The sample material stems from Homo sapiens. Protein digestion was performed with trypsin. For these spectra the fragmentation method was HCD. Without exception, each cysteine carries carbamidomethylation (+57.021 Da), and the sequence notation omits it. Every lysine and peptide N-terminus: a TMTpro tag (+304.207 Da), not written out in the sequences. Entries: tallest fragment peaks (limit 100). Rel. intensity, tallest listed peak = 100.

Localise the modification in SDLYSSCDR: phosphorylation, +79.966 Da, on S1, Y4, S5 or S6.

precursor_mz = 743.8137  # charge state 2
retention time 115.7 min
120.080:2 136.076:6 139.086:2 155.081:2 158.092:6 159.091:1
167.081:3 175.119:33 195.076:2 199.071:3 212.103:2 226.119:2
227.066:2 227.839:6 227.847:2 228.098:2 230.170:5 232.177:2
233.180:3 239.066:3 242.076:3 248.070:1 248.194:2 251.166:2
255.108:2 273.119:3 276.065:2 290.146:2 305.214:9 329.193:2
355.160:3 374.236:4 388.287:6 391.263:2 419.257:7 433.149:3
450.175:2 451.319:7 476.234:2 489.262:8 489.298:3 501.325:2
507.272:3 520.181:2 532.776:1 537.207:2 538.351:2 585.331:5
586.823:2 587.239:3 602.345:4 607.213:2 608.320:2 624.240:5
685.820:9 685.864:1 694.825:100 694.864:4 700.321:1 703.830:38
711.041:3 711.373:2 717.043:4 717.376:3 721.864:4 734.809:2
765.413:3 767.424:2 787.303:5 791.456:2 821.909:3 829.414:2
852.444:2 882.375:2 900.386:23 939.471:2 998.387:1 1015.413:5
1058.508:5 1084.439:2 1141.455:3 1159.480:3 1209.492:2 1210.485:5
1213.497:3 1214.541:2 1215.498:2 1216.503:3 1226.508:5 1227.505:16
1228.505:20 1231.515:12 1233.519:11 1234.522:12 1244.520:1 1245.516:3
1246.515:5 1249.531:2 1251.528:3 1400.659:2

Site = S1; peptide = S[Phospho]DLYSSCDR. Ion evidence (y6 at 787.303, y7 at 900.386 and y8 at 1015.413) fits S1, not Y4. Localization to S1 is in line with y5 at 624.240, y6 at 787.303 and y7 at 900.386; localization to S5 is not. What is seen for y5 at 624.240, y6 at 787.303 and y7 at 900.386 fits S1 and does not fit S6.

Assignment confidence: 0.99
Explained peaks: 175.12 = y1 | 290.15 = y2 | 450.18 = y3 | 537.21 = y4 | 624.24 = y5 | 787.30 = y6 | 900.39 = y7 | 1015.41 = y8 | 587.24 = b2 | 700.32 = b3 | 158.09 = y1-NH3 | 273.12 = y2-NH3 | 433.15 = y3-NH3 | 520.18 = y4-NH3 | 607.21 = y5-NH3 | 882.38 = y7-H2O | 998.39 = y8-NH3 | 489.26 = b2-H3PO4 | 602.35 = b3-H3PO4 | 765.41 = b4-H3PO4 | 852.44 = b5-H3PO4 | 939.47 = b6-H3PO4 | 694.83 = p-H3PO4^2 | 734.81 = p-H2O^2 | 248.07 = internal SC | 276.07 = internal CD | 136.08 = Imm-Y | 305.21 = whole tag